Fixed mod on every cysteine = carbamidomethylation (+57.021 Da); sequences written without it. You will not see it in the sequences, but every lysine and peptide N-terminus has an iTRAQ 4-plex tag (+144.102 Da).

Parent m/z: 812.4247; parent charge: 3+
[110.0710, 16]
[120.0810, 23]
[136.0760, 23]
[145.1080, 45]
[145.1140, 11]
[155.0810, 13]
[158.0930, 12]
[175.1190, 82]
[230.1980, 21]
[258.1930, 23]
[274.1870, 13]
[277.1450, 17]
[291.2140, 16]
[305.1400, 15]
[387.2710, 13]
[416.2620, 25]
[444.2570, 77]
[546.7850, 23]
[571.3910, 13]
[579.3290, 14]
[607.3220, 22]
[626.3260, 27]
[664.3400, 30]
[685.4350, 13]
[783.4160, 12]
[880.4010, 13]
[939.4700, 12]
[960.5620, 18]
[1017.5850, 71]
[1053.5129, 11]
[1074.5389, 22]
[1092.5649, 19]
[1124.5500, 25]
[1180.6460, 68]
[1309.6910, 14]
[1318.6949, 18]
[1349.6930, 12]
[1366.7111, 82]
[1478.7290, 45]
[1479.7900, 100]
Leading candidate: RPYMTALDLGVPGFFPPQER
Certainty: 60%
Precursor neutral mass: 2434.252 Da
Interpreted peaks: y1+ = 175.1190, y5+ = 626.3260, y9+ = 1074.5389, b8+ = 1092.5649, b8++ = 546.7850, y1-NH3+ = 158.0930, imm F = 120.0810, imm Y = 136.0760, tag ion = 145.1080

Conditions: Sample from Mus musculus. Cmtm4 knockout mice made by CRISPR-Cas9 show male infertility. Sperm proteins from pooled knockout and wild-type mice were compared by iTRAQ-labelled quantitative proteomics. For digestion, trypsin was used. The mass spectrometer used for acquisition was Q Exactive.